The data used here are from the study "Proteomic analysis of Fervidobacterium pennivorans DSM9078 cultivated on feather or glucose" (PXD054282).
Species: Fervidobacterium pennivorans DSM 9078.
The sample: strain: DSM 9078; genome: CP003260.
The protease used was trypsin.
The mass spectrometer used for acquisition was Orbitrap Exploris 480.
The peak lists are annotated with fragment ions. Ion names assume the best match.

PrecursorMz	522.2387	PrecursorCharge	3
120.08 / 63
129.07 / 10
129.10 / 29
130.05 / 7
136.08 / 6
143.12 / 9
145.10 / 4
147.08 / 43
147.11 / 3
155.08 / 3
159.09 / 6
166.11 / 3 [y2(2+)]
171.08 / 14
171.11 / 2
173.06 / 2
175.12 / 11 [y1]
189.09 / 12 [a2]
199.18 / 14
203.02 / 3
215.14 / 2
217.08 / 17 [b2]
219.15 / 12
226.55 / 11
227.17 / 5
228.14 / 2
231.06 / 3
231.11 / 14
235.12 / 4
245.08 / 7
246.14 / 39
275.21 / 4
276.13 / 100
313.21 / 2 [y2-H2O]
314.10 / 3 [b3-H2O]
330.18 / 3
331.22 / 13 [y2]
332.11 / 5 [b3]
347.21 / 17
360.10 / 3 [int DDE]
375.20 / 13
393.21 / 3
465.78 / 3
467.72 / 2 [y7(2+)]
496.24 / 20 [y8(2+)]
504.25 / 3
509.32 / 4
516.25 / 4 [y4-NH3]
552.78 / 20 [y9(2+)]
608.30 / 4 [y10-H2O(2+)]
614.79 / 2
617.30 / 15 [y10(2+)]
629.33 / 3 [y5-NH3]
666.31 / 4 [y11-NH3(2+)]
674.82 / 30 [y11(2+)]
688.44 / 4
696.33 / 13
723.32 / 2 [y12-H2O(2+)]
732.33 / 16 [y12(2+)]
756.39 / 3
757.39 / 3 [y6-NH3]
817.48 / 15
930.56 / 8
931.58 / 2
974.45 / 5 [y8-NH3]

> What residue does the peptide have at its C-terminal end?
R = arginine.

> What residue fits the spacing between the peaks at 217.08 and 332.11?
Here the gap is 115.03, a match for aspartate (D) with its residue mass of 115.03.

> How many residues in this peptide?
Length: 13 residues.

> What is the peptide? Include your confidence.
1) TDDELGC[Carbamidomethyl]QLSDRR 99%